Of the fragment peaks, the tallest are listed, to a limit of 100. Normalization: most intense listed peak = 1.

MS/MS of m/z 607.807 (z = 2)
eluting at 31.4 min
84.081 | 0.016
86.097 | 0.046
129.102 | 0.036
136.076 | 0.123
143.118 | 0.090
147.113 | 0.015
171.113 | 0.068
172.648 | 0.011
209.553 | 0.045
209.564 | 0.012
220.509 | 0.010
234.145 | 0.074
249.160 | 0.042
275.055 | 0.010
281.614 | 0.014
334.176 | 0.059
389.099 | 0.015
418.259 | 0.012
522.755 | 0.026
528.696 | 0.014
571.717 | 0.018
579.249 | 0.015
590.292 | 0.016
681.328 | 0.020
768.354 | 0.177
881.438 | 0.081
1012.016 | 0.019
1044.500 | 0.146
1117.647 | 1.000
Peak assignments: y1 +K 147.113, y2 +S 234.145, y6 681.328, y7 +S 768.354, y8 +L 881.438, y9 +Y 1044.500, y9(2+) 522.755, b2 +AV 171.113, b3 +Y 334.176, y1-H2O 129.102, a2 143.118, imm K-NH3 84.081, imm L/I 86.097, imm Y 136.076
What it could be:
- AVYLSTCKDSK	very high, 99%
Molecular formula: C52H87N13O18S | Monoisotopic mass: 1213.6013 Da | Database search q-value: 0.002 | Source protein: Tapasin (TAPBP, O15533) | Position in protein: 434-444 | Organism: Homo sapiens | Precursor neutral mass: 1213.599 Da | Residues the ladder does not order: A1-V2, T6-D9

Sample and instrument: The sample under study is from Homo sapiens. The sample: material: lung tumor tissue; clinical group: non-small cell lung carcinoma; extract: MHC class I immunoprecipitation (W6/32), eluted peptides. The peptides were analyzed without enzymatic digestion. Note that the instrument was orbitrap.